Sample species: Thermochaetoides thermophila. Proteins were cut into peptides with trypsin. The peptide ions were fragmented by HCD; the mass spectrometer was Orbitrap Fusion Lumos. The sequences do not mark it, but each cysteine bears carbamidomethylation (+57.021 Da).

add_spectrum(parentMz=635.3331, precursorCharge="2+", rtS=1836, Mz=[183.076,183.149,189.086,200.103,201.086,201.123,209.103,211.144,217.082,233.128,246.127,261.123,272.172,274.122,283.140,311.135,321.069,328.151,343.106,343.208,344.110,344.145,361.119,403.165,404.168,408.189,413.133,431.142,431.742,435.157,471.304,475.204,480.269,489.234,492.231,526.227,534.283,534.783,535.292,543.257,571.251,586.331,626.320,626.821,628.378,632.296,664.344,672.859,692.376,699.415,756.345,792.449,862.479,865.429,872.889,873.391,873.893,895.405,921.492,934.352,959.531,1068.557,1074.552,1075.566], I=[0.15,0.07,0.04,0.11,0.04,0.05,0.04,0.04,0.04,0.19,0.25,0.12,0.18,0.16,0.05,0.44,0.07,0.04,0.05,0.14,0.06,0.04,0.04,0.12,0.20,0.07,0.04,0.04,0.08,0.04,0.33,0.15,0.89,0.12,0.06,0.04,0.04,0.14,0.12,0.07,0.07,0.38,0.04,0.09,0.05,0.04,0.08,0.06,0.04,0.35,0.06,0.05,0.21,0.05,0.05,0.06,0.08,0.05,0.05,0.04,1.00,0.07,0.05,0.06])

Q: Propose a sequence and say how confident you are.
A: {"[Gln->pyro-Glu]-QAQPYLDKAPR": "99%"}

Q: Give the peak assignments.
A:
y8	959.531
y8++	480.269
b3	311.135
y5	586.331
y6	699.415
y4	471.304
y7	862.479
internal-PY-CO	233.128
y2	272.172
b2	183.076
y3	343.208
internal-PY	261.123
y9-H2O++	535.292
internal-PYLD	489.234
internal-AQ	200.103
p-NH3++	626.821
y7++	431.742
b4	408.189
a5	543.257
b5	571.251
a3	283.140

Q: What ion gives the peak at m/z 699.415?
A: The peak at m/z 699.415 is y6: the last 6 residues (LDKAPR), charge 1+.

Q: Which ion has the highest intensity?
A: At m/z 959.531 the ion is y8, which denotes the last 8 residues (PYLDKAPR), charge 1+.

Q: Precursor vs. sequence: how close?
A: Taking 635.3329 as the calculated m/z, the error equals +0.2 ppm.

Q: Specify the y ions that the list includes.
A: y2, y3, y4, y5, y6, y7 and y8.